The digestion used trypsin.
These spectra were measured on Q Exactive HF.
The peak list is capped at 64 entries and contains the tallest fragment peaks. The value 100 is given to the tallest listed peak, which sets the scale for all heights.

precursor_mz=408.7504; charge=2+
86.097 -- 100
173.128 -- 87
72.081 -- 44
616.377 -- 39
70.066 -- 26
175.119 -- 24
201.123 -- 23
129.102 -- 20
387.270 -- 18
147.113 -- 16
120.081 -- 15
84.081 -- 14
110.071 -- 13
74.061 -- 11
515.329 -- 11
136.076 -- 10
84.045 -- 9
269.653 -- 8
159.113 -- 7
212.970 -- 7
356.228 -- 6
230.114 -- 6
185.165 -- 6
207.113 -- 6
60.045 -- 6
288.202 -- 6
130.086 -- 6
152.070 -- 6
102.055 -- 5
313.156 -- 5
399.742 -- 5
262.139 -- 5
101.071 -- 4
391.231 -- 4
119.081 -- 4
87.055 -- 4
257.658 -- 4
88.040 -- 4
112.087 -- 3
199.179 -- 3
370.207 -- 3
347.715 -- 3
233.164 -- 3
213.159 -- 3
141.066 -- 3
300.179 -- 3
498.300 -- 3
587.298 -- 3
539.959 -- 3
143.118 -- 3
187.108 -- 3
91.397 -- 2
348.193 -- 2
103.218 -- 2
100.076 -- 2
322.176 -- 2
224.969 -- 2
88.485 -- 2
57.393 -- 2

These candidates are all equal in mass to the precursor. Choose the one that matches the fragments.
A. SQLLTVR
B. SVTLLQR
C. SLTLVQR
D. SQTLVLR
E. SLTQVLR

Answer: E, SLTQVLR.

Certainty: 90%
Lower-ranked matches: SLTQVIR, 5%
Ions assigned (best match):
86.097 → Imm-L/I
173.128 → a2
72.081 → Imm-V
616.377 → y5
175.119 → y1
201.123 → b2
387.270 → y3
74.061 → Imm-T
515.329 → y4
84.045 → Imm-Q-NH3
356.228 → y6-H2O 2+
230.114 → int. TQ
185.165 → int. VL-CO
60.045 → a1
288.202 → y2
399.742 → p-H2O 2+
101.071 → Imm-Q
112.087 → Imm-R-NH3
213.159 → int. VL
300.179 → y5-NH3 2+
498.300 → y4-NH3